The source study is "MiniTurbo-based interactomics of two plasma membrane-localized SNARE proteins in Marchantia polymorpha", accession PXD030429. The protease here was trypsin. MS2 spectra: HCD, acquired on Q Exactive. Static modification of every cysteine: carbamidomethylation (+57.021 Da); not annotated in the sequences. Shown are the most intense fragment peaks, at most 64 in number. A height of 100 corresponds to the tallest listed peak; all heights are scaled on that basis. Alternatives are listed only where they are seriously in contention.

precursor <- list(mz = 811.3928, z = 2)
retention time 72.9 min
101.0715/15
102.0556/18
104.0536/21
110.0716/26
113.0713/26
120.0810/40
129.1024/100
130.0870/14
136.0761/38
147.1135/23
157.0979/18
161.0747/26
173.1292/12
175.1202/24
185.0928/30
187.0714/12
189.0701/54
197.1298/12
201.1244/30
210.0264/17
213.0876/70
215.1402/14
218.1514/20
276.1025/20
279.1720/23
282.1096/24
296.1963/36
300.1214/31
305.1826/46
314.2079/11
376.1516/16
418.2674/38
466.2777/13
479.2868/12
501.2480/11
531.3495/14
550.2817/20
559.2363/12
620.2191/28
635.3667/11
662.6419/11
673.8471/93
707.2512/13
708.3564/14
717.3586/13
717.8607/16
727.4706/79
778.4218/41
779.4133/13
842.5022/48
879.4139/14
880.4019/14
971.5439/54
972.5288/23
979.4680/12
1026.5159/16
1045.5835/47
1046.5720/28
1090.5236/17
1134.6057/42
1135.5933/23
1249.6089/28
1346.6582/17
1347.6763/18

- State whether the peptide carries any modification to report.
  None to report.

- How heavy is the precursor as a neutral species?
  M = (m/z − 1.00728) × 2 = 1620.771 Da.

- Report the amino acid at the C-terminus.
  Lysine, written K.

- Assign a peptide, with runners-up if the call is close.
  GMSPDYEDPVILSAK
Confidence: 0.99

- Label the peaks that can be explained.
  129.1024 y1-18
673.8471 y12^2
727.4706 y7
213.0876 internal-PD
971.5439 y9
189.0701 b2
842.5022 y8
305.1826 y3
1134.6057 y10
136.0761 Imm-Y
418.2674 y4
296.1963 internal-ILS-18
300.1214 internal-SPD
201.1244 y2-17
185.0928 internal-SP
620.2191 internal-PDYED
161.0747 a2
282.1096 internal-SPD-18
147.1135 y1
104.0536 Imm-M
276.1025 b3
218.1514 y2
157.0979 internal-SP-28
102.0556 Imm-E
717.8607 y13^2+i
376.1516 internal-PDY
130.0870 y1-17
531.3495 y5
708.3564 y13-18^2
717.3586 y13^2
197.1298 internal-PV
314.2079 internal-ILS

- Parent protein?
  OBG-type G domain-containing protein (AXG93_3271s1090, A0A176VQN8), residues 301 to 315; number of other genes with the same peptide: 1.

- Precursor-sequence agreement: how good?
  Taking 811.3925 as the calculated m/z, the error equals +0.3 ppm.

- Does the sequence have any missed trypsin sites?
  No, none.